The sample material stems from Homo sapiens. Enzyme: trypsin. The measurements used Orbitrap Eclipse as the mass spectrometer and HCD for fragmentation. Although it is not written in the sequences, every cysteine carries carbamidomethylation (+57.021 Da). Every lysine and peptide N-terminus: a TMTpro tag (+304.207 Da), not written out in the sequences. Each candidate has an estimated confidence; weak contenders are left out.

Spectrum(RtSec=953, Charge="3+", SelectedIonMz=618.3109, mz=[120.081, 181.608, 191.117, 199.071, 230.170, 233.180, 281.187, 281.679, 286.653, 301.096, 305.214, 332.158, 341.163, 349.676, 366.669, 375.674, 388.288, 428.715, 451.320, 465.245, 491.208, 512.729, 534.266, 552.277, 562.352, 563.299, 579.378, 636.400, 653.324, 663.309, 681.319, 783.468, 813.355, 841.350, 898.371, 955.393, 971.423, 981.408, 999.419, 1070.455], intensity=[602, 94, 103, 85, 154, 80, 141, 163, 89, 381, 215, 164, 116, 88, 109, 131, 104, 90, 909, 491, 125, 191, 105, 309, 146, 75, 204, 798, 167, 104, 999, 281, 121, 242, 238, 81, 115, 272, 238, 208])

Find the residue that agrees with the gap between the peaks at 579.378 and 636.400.
Observed difference: 57.022. Matching residue: glycine (G). Residue mass: 57.021.

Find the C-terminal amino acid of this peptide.
K, lysine.

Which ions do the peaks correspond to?
451.32 y1, 579.38 y2, 636.40 y3, 783.47 y4, 465.25 b1, 552.28 b2, 681.32 b3, 841.35 b4, 898.37 b5, 999.42 b6, 1070.46 b7, 562.35 y2-NH3, 281.68 y2-NH3²⁺, 534.27 b2-H2O, 663.31 b3-H2O, 981.41 b6-H2O, 653.32 a3, 813.36 a4, 971.42 a6, 120.08 Imm-F, 305.21 intact tag

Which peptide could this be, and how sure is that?
CSECGTAFGQK, 99%